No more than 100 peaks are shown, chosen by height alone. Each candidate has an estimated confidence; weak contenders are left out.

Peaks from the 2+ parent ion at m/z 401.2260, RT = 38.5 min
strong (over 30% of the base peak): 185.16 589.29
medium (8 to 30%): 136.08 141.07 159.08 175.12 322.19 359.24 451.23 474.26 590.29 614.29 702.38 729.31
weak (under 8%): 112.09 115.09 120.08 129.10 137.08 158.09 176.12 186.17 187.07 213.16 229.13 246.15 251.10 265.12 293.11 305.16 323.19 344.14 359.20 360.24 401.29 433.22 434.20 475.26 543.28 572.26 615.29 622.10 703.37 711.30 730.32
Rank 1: VIDDLAR [confident, 99%]
Mods: none
Molecular formula: C34H60N10O12
Precursor error: -2.2 ppm
Explained intensity: 64%
Protein match: Threonylcarbamoyl-AMP synthase (VC_1079, Q9KT26)
Protein positions: 244-250
Protein's organism: Vibrio cholerae
Observed mass: 800.437 Da
Stretches of unproven order: none
Fragment ions: 589.29 y_5, 185.16 a_2, 359.24 y_3, 702.38 y_6, 175.12 y_1, 474.26 y_4, 590.29 y_5 iso1, 703.37 y_6 iso1, 213.16 b_2, 229.13 y_2-NH3, 344.14 internal IDD, 572.26 y_5-NH3, 186.17 a_2 iso1, 158.09 y_1-NH3, 360.24 y_3 iso1, 475.26 y_4 iso1, 246.15 y_2, 176.12 y_1 iso1, 112.09 imm R-NH3

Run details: The sample derives from Vibrio cholerae O1 biovar El Tor str. N16961. Anti-FLAG co-immunoprecipitation from mid-log LB cultures; SP3 cleanup, reduction, alkylation, trypsin digestion; nanoLC on Acclaim PepMap C18 (50 cm) coupled to Q Exactive Plus; Proteome Discoverer SequestHT search. The digesting enzyme was trypsin. Recorded with HCD fragmentation (instrument: Q Exactive Plus).